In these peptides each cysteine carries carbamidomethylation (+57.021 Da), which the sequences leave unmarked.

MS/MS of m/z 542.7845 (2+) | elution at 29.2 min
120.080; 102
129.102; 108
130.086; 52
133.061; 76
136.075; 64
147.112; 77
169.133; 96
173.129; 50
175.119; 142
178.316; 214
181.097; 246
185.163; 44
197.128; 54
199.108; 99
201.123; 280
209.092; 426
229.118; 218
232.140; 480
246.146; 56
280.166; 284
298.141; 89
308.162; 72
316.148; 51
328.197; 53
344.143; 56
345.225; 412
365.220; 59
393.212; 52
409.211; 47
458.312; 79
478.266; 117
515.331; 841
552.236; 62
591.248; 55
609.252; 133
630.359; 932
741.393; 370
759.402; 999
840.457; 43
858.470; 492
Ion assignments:
mz,ion
175.119,y1+ +R
232.140,y2+ +G
345.225,y3+ +I
458.312,y4+ +L
515.331,y5+ +G
630.359,y6+ +D
759.402,y7+ +E
858.470,y8+ +V
478.266,y9++ +P
328.197,y3-NH3+
741.393,y7-H2O+
840.457,y8-H2O+
209.092,b2-H2O+
308.162,b3-H2O+
552.236,b5-H2O+
609.252,b6-H2O+
199.108,a2+
169.133,int PV-CO
197.128,int PV
201.123,int VE-CO
229.118,int VE
Suggested sequence: EPVEDGLIGR
Posterior probability: 99%
Calculated monoisotopic mass: 1083.5560 Da
Mass error: -1.5 ppm
Share of listed intensity explained: 78%
Bonds covered: 9 of 9
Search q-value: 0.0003
Observed mass: 1083.554 Da
Stretches of unproven order: none

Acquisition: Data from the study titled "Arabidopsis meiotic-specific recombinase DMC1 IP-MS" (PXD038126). Organism(s): Arabidopsis thaliana. Recorded for this sample: treatment: anti-FLAG immunoprecipitation. The digest was prepared with trypsin. MS2 spectra: HCD, acquired on Orbitrap Fusion Lumos.